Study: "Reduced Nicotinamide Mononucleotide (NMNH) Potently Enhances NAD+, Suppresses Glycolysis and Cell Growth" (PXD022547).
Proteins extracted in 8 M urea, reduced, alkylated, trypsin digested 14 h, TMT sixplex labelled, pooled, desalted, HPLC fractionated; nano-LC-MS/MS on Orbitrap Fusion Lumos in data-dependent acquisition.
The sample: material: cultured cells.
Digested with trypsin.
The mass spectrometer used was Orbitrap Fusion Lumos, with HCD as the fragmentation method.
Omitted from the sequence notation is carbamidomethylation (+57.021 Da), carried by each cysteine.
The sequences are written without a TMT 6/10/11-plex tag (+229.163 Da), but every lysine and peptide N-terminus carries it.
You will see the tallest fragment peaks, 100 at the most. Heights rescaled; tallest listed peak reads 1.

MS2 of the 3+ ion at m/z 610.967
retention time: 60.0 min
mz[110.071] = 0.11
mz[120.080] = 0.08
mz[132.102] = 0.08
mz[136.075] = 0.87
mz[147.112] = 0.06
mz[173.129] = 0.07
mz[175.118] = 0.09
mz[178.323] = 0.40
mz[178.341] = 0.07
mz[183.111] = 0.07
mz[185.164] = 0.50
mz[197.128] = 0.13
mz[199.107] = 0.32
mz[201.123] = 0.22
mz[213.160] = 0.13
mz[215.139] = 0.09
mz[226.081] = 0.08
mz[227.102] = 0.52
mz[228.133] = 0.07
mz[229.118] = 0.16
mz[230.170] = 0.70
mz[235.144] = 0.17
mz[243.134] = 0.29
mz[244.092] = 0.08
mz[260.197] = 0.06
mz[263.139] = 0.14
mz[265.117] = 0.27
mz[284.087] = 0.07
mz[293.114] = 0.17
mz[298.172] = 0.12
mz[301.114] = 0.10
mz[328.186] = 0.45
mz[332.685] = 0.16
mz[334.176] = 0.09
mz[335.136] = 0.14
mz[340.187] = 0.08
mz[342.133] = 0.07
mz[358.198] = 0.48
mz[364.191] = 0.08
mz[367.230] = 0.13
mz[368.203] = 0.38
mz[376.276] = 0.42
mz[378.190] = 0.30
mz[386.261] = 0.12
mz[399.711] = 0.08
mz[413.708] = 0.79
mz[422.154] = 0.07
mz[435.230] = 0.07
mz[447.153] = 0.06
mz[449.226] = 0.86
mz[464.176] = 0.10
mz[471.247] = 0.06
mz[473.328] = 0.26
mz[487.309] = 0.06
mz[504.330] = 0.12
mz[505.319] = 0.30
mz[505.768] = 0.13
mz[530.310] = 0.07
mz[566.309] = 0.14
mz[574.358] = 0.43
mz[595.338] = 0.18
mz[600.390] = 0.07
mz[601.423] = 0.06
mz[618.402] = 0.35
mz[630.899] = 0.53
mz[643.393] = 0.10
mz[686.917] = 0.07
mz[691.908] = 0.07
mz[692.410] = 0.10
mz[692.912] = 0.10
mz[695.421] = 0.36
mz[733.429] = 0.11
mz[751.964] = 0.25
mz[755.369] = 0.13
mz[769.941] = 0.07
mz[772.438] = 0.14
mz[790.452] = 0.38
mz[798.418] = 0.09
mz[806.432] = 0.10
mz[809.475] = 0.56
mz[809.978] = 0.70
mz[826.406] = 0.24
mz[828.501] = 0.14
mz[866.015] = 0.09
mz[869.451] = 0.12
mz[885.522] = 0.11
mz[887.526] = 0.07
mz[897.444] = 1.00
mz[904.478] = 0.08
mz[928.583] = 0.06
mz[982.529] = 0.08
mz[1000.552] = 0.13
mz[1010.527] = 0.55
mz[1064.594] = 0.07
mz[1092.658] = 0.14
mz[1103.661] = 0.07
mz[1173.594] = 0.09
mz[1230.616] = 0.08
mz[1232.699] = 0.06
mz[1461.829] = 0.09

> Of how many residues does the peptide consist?
Residues: 14.

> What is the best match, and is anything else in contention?
HIDCAAIYGNEPEI
Confidence: firm

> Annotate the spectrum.
110.071	immonium H
132.102	y(1)+
136.075	immonium Y
230.170	tag ion
243.134	y(2)-H2O+
298.172	b(3)++
301.114	int(GNE)
334.176	int(IYG)
335.136	int(YGN)
340.187	y(3)-H2O+
358.198	y(3)+
367.230	b(1)+
378.190	b(4)++
413.708	b(5)++
449.226	b(6)++
464.176	int(YGNE)
505.768	b(7)++
595.338	b(3)+
755.369	b(4)+
798.418	a(5)+
826.406	b(5)+
869.451	a(6)+
897.444	b(6)+
982.529	a(7)+
1010.527	b(7)+
1173.594	b(8)+
1230.616	b(9)+

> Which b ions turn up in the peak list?
b1, b3, b4, b5, b6, b7, b8 and b9.